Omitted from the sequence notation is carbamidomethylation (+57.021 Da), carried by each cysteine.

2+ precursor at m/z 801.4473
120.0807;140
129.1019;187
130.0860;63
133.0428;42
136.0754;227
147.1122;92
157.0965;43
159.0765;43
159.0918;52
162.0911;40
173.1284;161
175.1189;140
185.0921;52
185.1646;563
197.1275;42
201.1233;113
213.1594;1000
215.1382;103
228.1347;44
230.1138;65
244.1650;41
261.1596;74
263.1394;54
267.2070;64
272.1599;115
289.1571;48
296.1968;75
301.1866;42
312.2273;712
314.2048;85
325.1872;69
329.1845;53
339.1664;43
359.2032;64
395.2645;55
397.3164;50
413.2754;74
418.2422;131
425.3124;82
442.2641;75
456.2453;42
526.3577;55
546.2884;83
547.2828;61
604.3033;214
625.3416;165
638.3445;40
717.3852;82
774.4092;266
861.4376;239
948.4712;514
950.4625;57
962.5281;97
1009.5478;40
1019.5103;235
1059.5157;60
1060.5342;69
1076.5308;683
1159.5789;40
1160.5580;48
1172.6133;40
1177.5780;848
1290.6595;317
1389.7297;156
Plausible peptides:
- VIVLTGWMPYLGPR (tentative, 55%)
- VILVTGWMPYLGPR (doubtful, 15%)
Fragment ions for the leading candidate:
136.0754 imm. Y
159.0765 int TG
159.0918 imm. W
175.1189 y1
185.1646 a2
197.1275 int LT-H2O
213.1594 b2
215.1382 int LT
272.1599 int LTG
296.1968 int VLT-H2O
312.2273 b3
314.2048 int VLT
397.3164 a4
425.3124 b4
526.3577 b5
1019.5103 y8
1076.5308 y9
1160.5580 y10-NH3
1177.5780 y10
1290.6595 y11
1389.7297 y12

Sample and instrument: Organism(s): Homo sapiens. The sample: material: wound fluid; clinical group: fingertip amputation wound; treatment: silicone finger cap. Digest: trypsin. What were the spectra measured on? Q Exactive HF.